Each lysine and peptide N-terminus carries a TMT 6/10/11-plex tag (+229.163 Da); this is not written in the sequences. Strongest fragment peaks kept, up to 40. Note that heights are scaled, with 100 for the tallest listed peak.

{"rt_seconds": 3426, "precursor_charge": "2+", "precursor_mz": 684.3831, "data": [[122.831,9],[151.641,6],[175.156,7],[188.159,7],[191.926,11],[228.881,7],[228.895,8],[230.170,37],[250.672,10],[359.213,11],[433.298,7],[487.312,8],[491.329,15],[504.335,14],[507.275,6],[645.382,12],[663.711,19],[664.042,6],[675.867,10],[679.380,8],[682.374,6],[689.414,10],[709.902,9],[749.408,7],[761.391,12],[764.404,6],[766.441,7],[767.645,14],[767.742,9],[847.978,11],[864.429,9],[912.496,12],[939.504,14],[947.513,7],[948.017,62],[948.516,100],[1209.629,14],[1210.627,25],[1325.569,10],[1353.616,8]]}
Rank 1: NYIEDQK, 90%
Modified residues: only the fixed ones
Formula: C55[13C]8H100N12[15N]2O19
Share of listed intensity explained: 16%
Bonds covered: 3 of 6
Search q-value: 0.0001
Order taken from the database: N1-Y2, I3-E4, Q6-K7
Interpreted peaks:
  230.170 whole tag
  487.312 y2-NH3
  504.335 y2
  507.275 b2
  675.867 prec-NH3++
  749.408 b4
  864.429 b5

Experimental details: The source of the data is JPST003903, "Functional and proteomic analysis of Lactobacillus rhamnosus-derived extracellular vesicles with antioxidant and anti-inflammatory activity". Organism(s): Lacticaseibacillus rhamnosus. Sample details: strain: BS-Pro-8 (KCTC 15876BP); material: bacterial vesicles (extracellular vesicles and cell-derived vesicles, pooled); method: TMT 6-plex, nano-LC C18, Orbitrap Exploris 480; tmt channels: extracellular vesicles and cell-derived vesicles. Enzymatic digestion was performed using trypsin. The fragmentation method was HCD.